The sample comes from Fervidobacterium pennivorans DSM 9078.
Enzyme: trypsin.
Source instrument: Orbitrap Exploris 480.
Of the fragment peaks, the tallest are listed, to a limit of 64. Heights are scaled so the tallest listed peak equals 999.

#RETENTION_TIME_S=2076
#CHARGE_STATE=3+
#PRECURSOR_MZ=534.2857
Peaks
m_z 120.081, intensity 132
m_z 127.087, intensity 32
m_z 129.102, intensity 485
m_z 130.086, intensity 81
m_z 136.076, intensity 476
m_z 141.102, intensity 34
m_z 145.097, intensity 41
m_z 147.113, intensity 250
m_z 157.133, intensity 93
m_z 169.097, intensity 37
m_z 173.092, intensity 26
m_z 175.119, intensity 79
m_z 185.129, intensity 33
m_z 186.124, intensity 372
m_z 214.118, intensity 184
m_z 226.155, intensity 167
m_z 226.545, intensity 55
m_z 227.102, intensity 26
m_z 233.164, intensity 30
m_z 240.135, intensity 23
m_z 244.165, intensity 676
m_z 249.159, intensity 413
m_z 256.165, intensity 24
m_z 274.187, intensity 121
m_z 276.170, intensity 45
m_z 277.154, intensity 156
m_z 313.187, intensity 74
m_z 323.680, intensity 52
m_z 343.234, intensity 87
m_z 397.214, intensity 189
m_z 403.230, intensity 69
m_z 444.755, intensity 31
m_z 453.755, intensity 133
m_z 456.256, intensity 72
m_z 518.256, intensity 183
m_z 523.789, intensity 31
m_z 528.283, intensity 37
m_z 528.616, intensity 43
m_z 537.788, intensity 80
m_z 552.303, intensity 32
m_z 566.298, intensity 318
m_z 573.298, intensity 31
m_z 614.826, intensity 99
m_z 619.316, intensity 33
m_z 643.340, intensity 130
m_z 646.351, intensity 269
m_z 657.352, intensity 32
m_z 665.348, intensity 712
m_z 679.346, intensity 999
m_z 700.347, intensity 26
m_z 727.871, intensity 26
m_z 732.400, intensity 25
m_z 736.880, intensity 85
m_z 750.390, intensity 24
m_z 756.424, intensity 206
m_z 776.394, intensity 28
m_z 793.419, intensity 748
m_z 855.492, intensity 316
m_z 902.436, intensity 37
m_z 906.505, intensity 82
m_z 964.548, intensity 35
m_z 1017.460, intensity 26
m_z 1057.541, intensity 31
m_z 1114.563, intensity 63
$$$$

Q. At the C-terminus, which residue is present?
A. K (lysine).

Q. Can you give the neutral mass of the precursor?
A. By the relation M = (m/z − 1.00728) × 3, M is 1599.835 Da.

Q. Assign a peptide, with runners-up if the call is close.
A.
1) AIRDYLRGEGPEPK | 99%

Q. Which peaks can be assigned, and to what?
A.
129.10	y1-H2O
130.09	y1-NH3
136.08	immonium Y
147.11	y1
157.13	a2
185.13	b2
226.16	y2-H2O
244.17	y2
444.76	b7²⁺
456.26	b4
528.28	prec-H2O³⁺
528.62	prec-NH3³⁺
537.79	b9²⁺
566.30	b10²⁺
573.30	y10²⁺
614.83	b11²⁺
619.32	b5
679.35	b12²⁺
700.35	y12-NH3²⁺
727.87	b13²⁺
732.40	b6
1057.54	b9-NH3
1114.56	b10-NH3

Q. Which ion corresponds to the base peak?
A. At m/z 679.346: b12²⁺, corresponding to the first 12 residues (AIRDYLRGEGPE), charge 2+.